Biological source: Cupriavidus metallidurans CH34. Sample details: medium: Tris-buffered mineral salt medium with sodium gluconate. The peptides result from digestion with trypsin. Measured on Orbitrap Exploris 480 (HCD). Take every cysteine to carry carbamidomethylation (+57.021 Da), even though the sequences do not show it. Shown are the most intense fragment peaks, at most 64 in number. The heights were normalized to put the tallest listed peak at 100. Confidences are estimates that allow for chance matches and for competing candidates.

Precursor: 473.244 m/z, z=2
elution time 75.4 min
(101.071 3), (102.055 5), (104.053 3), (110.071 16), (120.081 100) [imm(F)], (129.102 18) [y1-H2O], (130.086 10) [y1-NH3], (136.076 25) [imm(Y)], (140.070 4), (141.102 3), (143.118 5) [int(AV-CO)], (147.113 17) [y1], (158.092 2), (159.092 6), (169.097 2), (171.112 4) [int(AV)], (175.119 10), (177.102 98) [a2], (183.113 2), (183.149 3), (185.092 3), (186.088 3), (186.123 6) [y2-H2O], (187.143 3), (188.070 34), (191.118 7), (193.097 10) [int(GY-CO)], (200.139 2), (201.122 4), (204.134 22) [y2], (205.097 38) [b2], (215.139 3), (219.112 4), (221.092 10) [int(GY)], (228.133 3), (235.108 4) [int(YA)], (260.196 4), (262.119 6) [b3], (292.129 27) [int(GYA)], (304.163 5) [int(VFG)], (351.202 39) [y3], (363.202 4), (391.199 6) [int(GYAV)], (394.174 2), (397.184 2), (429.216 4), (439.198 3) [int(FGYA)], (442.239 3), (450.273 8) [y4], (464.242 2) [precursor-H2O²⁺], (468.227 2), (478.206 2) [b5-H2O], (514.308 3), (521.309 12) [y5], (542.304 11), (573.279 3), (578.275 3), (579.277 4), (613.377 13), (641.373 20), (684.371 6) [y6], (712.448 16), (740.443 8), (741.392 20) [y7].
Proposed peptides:
- GFGYAVFGK (confidence 0.99)
Molecular formula: C47H64N10O11; Calculated mass: 944.4756 Da; Explained intensity: 69%; Backbone bonds with an ion: 7 of 8; Organism: Cupriavidus metallidurans; Observed mass: 944.473 Da